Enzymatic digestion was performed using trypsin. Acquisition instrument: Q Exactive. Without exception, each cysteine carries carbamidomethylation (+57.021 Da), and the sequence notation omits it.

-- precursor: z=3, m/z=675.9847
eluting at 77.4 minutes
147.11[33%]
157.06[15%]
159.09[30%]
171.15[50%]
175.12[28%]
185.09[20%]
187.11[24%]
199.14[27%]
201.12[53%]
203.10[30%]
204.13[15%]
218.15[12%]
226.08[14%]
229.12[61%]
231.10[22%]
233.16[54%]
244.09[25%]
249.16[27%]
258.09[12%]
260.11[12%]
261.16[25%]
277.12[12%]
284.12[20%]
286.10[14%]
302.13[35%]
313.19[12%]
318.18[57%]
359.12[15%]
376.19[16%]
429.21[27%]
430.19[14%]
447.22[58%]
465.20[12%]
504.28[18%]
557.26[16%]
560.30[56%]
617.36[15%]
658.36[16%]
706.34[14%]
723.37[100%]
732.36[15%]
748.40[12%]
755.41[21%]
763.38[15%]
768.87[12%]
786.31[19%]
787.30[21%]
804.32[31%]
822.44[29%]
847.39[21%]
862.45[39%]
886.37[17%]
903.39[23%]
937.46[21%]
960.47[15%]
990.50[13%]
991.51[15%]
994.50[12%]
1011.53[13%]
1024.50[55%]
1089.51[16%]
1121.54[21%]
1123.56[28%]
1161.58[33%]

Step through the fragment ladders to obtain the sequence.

With m/z 675.9847 and charge 3+, the precursor has a neutral mass of 2024.932 Da.

y ladder, read from the C-terminal end, beginning with water plus a proton (19.018):
y1 147.11: +128.09 = K
y2 204.13: +57.02 = G
y3 318.18: +114.05 = N
y4 447.22: +129.04 = E
y5 560.30: +113.08 = L/I
y6 723.37: +163.07 = Y
y7 822.44: +99.07 = V
y8 937.46: +115.02 = D
y9 1024.50: +87.04 = S
y10 1123.56: +99.06 = V
Subtract the last y ion from the whole peptide (MH+): 902.38 = an unassigned stretch

From a start of one proton (1.007), the b ions read from the N-terminal end:
b2 199.14: +198.13 = perhaps V + V
b3 313.19: +114.05 = N
b5 557.26: +244.07 = a gap that may be D + E, or M(+15.99) + P (this step gives no order)
b7 804.32: +247.06 = a gap that may be C(+57.02) + S (this step gives no order)
b8 903.39: +99.07 = V

What the steps support is <gap 198.13>N<gap 244.07><gap 247.06>VVSDVYLENGK; they leave the rest open. Any L could be I.

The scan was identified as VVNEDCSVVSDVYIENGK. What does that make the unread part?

VV accounts for the 198.13 gap (calc. 198.137).
ED accounts for the 244.07 gap (calc. 244.070).
C[+57.0215]S accounts for the 247.06 gap (calc. 247.063).
Peptide mass: 2024.936 Da (calculated).

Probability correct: 0.99
Fragment annotation: 147.11 is y1 | 204.13 is y2 | 318.18 is y3 | 447.22 is y4 | 560.30 is y5 | 723.37 is y6 | 822.44 is y7 | 937.46 is y8 | 1024.50 is y9 | 1123.56 is y10 | 199.14 is b2 | 313.19 is b3 | 557.26 is b5 | 804.32 is b7 | 903.39 is b8 | 187.11 is y2-NH3 | 429.21 is y4-H2O | 430.19 is y4-NH3 | 706.34 is y6-NH3 | 786.31 is b7-H2O | 787.30 is b7-NH3 | 171.15 is a2 | 226.08 is int. NE-H2O | 244.09 is int. NE | 284.12 is int. VSD-H2O | 302.13 is int. VSD | 359.12 is int. NED | 465.20 is int. SDVY